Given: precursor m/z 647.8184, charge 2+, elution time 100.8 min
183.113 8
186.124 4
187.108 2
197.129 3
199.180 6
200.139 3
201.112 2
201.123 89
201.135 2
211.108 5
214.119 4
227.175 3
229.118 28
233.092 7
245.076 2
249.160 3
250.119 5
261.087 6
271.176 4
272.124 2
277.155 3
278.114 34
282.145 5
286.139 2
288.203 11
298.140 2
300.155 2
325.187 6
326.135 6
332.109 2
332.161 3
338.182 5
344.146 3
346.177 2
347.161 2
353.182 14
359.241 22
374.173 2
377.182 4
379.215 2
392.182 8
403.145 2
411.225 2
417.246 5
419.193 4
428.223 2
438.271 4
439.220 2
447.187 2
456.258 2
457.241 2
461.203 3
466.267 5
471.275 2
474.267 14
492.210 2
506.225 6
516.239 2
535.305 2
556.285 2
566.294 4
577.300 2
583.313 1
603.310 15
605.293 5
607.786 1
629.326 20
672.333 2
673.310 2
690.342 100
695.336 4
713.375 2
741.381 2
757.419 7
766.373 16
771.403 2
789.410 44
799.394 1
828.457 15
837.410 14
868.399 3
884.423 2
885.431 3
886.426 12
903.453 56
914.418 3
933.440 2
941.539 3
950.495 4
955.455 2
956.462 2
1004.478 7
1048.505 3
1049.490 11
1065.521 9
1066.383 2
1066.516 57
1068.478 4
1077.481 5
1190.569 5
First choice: DIYNVSEDALR (secure)
Modified residues: none | Elemental formula: C55H87N15O21 | Calculated mass: 1293.6201 Da | Precursor error: +1.7 ppm | Share of listed intensity explained: 67% | Bond coverage: 8 of 10 | Protein's organism: Chlorobaculum tepidum | Neutral mass: 1293.622 Da
Peak assignments: y6 690.342, a2 201.123, y9 1066.516, y8 903.453, y7 789.410, int(YN) 278.114, b2 229.118, y3 359.241, y5 603.310, y4 474.267, y8-NH3 886.426, y9-NH3 1049.490, y2 288.203, b3 392.182, b4 506.225, b5 605.293, int(YN-CO) 250.119, b2-H2O 211.108, int(YNV) 377.182, int(NV-CO) 186.124, int(NV) 214.119, y2-NH3 271.176, int(IY-CO) 249.160, int(IY) 277.155, y9-H2O 1048.505, b3-H2O 374.173, y6-H2O 672.333, y7-H2O 771.403, int(SED) 332.109, int(DAL) 300.155, int(VS) 187.108, int(SEDA) 403.145, y6-NH3 673.310, int(ED) 245.076, a5 577.300, y4-NH3 457.241, y4-H2O 456.258

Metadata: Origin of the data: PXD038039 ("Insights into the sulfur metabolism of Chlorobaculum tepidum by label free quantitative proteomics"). The sample is from Chlorobaculum tepidum TLS. The sample: material: whole cell lysate; time: 40 hours post incubation. Proteolytic enzyme: trypsin. Precursor fragmentation: HCD.